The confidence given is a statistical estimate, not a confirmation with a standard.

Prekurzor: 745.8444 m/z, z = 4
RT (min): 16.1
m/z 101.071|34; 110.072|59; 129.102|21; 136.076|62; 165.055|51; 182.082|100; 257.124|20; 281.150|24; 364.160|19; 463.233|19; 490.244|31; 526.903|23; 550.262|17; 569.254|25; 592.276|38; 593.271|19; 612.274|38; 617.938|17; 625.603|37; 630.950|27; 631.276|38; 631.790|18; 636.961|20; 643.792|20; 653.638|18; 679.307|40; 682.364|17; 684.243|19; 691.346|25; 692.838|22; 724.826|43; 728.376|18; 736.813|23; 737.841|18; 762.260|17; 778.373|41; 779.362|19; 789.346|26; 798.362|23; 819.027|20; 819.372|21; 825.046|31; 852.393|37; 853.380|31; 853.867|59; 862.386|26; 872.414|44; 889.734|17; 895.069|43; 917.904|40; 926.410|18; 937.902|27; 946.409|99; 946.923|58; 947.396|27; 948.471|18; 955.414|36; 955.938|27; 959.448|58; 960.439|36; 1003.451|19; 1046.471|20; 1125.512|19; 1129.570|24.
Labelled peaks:
  182.082 y1
  281.150 y2
  872.414 y7
  959.448 y8
  1129.570 y10
  257.124 b2
  862.386 b15²⁺
  926.410 b16²⁺
  617.938 b16³⁺
  636.961 b17³⁺
  490.244 b4-NH3
  1125.512 b10-H2O
  631.790 b11-H2O²⁺
  724.826 b13-NH3²⁺
  789.346 b14-NH3²⁺
  853.380 b15-H2O²⁺
  853.867 b15-NH3²⁺
  917.904 b16-NH3²⁺
  946.409 b17-NH3²⁺
  1046.471 b19-NH3²⁺
  101.071 a1
  364.160 internal-PEH
  463.233 internal-PEHV
  592.276 internal-PEHVE
  691.346 internal-PEHVEV
  110.072 H immonium
  136.076 Y immonium
First choice: QQLHGQEQGHHGQEEQGLSPEHVEVY (confidence 90%)
Modifications: none | Theoretical neutral mass: 2979.3496 Da | Precursor mass error: -0.4 ppm | Matched intensity: 50% | Protein match: Protamine-2 (PRM2, P04554) | Protein's organism: Homo sapiens | Neutral mass: 2979.348 Da | Peptide ends: one end was not made by the enzyme | Stretches of unproven order: L3-E15, P20-E24

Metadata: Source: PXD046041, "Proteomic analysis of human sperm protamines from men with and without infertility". The origin of the sample is Homo sapiens. Sample details: material: sperm; extract: acid-extracted protamines, gel bands of protamine 1 and 2. For digestion, chymotrypsin was used. Instrument for these spectra: Orbitrap Fusion Lumos.